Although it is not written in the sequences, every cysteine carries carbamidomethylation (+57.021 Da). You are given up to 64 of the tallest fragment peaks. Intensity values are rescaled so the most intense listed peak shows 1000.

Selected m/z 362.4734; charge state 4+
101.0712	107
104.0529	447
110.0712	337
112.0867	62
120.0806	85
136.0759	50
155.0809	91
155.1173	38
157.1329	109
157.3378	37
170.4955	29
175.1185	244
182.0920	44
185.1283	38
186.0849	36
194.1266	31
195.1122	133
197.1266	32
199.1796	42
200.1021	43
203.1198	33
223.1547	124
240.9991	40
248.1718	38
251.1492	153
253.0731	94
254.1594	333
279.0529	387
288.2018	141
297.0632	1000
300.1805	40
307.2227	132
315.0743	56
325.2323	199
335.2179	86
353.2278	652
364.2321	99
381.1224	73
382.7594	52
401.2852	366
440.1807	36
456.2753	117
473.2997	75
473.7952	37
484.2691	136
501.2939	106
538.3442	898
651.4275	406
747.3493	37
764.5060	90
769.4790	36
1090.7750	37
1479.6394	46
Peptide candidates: {"RPVMQALLHIIR": "99%"}
PTMs: none
Molecular formula: C65H115N21O14S
Theoretical neutral mass: 1445.8653 Da
Share of listed intensity explained: 65%
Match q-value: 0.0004
Measured neutral mass: 1445.864 Da
Order not fixed by the main ion series: R1-P2, Q5-A6
Peak identities:
* 101.07 = immonium Q
* 104.05 = immonium M
* 110.07 = immonium H
* 112.09 = immonium R-NH3
* 157.13 = internal-AL-CO
* 175.12 = y(1)
* 185.13 = internal-AL
* 197.13 = internal-PV
* 200.10 = internal-QA
* 223.15 = internal-LH-CO
* 251.15 = internal-LH
* 254.16 = b(2)
* 288.20 = y(2)
* 325.23 = a(3)
* 335.22 = b(3)-H2O
* 353.23 = b(3)
* 364.23 = internal-LLH
* 382.76 = y(6) 2+
* 401.29 = y(3)
* 456.28 = a(4)
* 473.80 = y(8)-NH3 2+
* 484.27 = b(4)
* 538.34 = y(4)
* 651.43 = y(5)
* 764.51 = y(6)

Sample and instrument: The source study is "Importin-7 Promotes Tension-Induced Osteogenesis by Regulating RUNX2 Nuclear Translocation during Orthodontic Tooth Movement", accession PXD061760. The sample derives from Rattus norvegicus. The protease here was trypsin. The experiment used Q Exactive as its mass spectrometer. Charge deconvolution was applied to those fragments whose charge was readable.